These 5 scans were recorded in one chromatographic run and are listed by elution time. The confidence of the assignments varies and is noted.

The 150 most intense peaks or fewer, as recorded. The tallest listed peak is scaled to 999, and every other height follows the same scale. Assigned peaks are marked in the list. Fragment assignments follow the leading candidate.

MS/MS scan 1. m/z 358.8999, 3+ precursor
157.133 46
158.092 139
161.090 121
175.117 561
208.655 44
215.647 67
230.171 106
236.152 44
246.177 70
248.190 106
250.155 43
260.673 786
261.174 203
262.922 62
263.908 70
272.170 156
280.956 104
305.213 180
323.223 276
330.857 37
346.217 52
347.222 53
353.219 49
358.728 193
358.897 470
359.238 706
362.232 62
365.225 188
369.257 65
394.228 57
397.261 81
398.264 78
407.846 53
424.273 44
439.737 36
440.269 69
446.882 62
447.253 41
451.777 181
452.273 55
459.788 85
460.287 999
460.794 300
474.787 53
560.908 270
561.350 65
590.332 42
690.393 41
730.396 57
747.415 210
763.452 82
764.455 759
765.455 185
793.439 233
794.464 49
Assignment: no confident match

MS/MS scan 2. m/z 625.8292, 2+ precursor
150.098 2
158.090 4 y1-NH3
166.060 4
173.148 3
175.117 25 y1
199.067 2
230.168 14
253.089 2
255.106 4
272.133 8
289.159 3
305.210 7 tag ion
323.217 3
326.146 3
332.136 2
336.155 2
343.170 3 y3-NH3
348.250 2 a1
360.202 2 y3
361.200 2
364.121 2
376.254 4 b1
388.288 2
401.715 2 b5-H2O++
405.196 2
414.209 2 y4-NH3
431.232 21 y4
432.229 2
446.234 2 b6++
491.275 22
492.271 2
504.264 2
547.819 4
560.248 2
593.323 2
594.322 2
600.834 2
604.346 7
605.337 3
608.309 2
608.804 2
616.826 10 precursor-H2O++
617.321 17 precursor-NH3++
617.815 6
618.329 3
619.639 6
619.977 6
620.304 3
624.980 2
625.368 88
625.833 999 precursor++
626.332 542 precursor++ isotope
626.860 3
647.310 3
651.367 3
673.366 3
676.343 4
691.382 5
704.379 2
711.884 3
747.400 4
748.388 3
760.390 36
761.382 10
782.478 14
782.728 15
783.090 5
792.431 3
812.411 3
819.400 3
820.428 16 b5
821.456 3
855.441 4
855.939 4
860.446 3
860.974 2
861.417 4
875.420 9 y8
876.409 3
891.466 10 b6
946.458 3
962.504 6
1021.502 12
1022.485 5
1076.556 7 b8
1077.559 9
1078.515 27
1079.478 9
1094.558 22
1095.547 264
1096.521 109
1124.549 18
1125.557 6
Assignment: (+304.21)-AC(+57.02)RGAAGQR (35%)

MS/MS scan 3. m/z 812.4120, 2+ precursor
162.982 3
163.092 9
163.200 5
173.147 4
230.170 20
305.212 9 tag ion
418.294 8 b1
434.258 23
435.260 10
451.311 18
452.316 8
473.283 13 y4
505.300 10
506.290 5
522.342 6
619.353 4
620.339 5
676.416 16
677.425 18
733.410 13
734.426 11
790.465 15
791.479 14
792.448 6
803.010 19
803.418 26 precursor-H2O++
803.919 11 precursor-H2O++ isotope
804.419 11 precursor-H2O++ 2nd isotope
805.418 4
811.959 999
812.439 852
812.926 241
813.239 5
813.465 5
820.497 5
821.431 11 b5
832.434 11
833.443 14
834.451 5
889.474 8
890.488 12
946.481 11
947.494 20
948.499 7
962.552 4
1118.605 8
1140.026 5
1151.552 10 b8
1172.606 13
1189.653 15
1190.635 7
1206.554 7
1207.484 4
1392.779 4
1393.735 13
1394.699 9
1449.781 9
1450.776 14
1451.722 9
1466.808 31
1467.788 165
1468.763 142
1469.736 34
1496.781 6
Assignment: (+304.21)-LSNSDSQDIQGR (60%)

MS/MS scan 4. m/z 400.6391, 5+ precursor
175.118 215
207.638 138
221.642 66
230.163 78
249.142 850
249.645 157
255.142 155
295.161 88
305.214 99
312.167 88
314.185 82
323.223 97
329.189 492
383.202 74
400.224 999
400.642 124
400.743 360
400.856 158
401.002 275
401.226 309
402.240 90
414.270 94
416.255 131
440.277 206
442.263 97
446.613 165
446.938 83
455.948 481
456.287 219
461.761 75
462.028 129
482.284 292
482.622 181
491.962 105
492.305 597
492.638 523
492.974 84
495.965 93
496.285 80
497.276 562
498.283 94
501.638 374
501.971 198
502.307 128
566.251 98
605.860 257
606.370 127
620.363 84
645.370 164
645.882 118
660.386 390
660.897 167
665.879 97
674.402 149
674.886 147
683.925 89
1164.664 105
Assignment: unknown

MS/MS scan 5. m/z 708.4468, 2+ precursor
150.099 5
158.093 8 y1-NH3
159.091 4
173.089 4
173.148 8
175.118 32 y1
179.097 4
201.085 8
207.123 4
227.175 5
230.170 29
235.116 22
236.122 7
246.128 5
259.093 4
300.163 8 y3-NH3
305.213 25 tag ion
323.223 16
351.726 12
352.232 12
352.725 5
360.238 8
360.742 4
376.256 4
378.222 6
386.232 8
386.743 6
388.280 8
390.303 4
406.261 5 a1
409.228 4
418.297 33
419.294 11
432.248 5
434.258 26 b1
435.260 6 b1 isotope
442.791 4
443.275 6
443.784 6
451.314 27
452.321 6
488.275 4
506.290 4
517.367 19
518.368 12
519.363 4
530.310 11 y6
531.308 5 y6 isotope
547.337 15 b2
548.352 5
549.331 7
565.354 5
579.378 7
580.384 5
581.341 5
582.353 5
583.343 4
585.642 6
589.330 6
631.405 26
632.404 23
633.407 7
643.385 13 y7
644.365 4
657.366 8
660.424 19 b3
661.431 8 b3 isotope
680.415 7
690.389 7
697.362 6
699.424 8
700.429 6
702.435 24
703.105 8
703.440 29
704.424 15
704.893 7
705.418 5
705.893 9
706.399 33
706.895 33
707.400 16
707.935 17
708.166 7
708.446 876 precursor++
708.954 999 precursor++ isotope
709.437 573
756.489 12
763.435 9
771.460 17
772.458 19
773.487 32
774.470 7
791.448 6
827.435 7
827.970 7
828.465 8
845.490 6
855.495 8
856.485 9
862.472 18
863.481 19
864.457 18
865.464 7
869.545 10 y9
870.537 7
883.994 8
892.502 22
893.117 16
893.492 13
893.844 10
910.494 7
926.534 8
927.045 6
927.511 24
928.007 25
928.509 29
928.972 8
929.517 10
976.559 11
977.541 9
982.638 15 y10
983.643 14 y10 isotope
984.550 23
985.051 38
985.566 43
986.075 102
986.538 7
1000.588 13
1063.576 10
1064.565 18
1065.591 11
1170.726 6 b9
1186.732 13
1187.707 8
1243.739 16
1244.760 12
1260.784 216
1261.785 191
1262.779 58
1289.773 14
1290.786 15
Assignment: (+304.21)-ELLIIGGVAAR (70%)

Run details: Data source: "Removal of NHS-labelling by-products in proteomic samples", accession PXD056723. Species listed for the study: Homo sapiens and Bos taurus. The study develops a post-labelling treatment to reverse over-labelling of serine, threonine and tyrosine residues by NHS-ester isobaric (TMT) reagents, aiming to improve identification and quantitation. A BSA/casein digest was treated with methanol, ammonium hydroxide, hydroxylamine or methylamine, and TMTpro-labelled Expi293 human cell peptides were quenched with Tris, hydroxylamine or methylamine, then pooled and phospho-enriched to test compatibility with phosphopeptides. Conditions of this sample: strain: Expi293; material: cell line tryptic peptides; treatment: Tris quench. Proteins were proteolysed with trypsin. Instrument and fragmentation method: Orbitrap Ascend, HCD.